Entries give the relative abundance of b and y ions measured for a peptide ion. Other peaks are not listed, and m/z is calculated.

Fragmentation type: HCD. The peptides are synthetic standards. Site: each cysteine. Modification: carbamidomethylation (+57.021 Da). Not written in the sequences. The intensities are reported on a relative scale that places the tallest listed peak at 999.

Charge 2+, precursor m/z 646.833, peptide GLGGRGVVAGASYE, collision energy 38
148.060	602	y1
171.113	119	b2
228.134	81	b3
285.156	7	b4
299.177	33	b7^2
311.124	999	y2
348.711	25	b8^2
384.230	43	b9^2
398.156	64	y3
412.741	55	b10^2
441.257	150	b5
448.259	15	b11^2
469.193	10	y4
491.775	16	b12^2
498.278	69	b6
526.214	11	y5
597.251	13	y6
597.347	289	b7
696.415	392	b8
767.452	299	b9
824.474	441	b10
895.511	369	b11
982.543	527	b12
1065.532	8	y11
1122.554	72	y12
1145.606	26	b13

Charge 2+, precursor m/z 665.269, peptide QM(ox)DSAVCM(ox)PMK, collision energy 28
147.113	207	y1
276.101	131	b2
375.206	540	y3
391.128	41	b3
522.241	166	y4
682.272	999	y5
781.341	719	y6
852.378	468	y7
939.410	283	y8
1054.437	540	y9

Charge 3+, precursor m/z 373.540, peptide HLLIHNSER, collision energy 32
175.119	999	y1
251.150	791	b2
321.651	348	y5^2
364.234	514	b3
378.193	63	y6^2
391.194	257	y3
477.318	323	b4
505.237	742	y4
642.295	379	y5

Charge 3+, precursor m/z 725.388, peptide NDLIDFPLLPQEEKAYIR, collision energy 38
175.119	83	y1
230.077	543	b2
288.203	22	y2
343.161	523	b3
451.266	35	y3
456.245	16	b4
518.775	27	y8^2
522.303	61	y4
567.301	301	y9^2
571.272	6	b5
623.843	76	y10^2
650.398	90	y5
680.385	8	y11^2
718.341	4	b6
728.912	50	y12^2
779.441	88	y6
802.446	13	y13^2
908.484	100	y7
1036.542	58	y8
1133.595	999	y9
1246.679	105	y10
1359.763	43	y11
1456.816	68	y12
1718.911	4	y14

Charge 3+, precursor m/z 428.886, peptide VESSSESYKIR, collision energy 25
175.119	99	y1
229.118	176	b2
288.203	37	y2
333.700	30	y5^2
398.222	24	y6^2
416.298	35	y3
441.738	117	y7^2
485.254	131	y8^2
528.770	999	y9^2
579.361	38	y4
593.291	345	y10^2
666.393	105	y5
795.436	44	y6
882.468	63	y7
969.500	17	y8

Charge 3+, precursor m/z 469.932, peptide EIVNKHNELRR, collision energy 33
175.119	111	y1
222.656	112	y3^2
243.134	82	b2
287.177	5	y4^2
331.220	4	y2
342.202	9	b3
344.198	62	y5^2
412.728	285	y6^2
418.225	5	b7^2
444.304	17	y3
476.775	220	y7^2
533.797	651	y8^2
539.288	53	b9^2
573.347	13	y4
583.331	999	y9^2
584.340	152	b5
617.339	17	b10^2
639.873	51	y10^2
687.390	18	y5
824.449	14	y6
964.485	3	b8

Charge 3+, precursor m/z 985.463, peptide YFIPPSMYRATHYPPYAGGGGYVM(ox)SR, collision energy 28
175.119	23	y1
311.139	606	b2
424.223	43	b3
615.782	58	y12^2
664.309	999	y13^2
732.858	54	b12^2
745.840	40	y14^2
814.370	98	y15^2
814.390	98	b13^2
899.404	89	y9
970.441	85	y10
1217.557	134	y22^2
1230.557	75	y12
1266.083	486	y23^2
1322.625	44	y24^2
1327.610	142	y13
1464.709	46	b12
1627.773	140	b13

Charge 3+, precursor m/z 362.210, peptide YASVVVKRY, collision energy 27
182.081	5	y1
233.642	5	y3^2
235.108	65	b2
283.176	25	y4^2
322.140	12	b3
332.711	244	y5^2
338.182	45	y2
382.245	203	y6^2
421.208	10	b4
425.761	519	y7^2
452.274	85	b8^2
461.279	999	y8^2
466.277	217	y3
520.277	3	b5
565.346	330	y4
664.414	341	y5
763.482	49	y6
850.515	12	y7

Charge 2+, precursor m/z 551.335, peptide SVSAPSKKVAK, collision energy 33
147.113	165	y1
187.108	578	b2
218.150	133	y2
274.140	292	b3
317.218	55	y3
345.177	34	b4
379.250	477	y7^2
414.769	139	y8^2
445.313	118	y4
458.285	381	y9^2
507.819	52	y10^2
573.408	54	y5
660.440	95	y6
757.493	999	y7
785.452	47	b8
828.530	178	y8
884.520	60	b9
915.562	874	y9
955.557	74	b10

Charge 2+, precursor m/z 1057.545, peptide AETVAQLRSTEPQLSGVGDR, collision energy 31
175.119	49	y1
201.087	3	b2
302.135	6	b3
347.167	4	y3
401.203	2	b4
503.257	5	y5
590.289	4	y6
600.299	2	b6
703.373	3	y7
713.383	3	b7
821.929	2	y15^2
857.448	2	y16^2
869.484	5	b8
906.982	2	y17^2
928.485	37	y9
956.516	2	b9
957.506	18	y18^2
1057.527	999	y10
1057.564	999	b10
1158.575	8	y11
1186.606	28	b11
1245.607	9	y12
1411.718	2	b13
1524.802	4	b14
1939.972	5	b19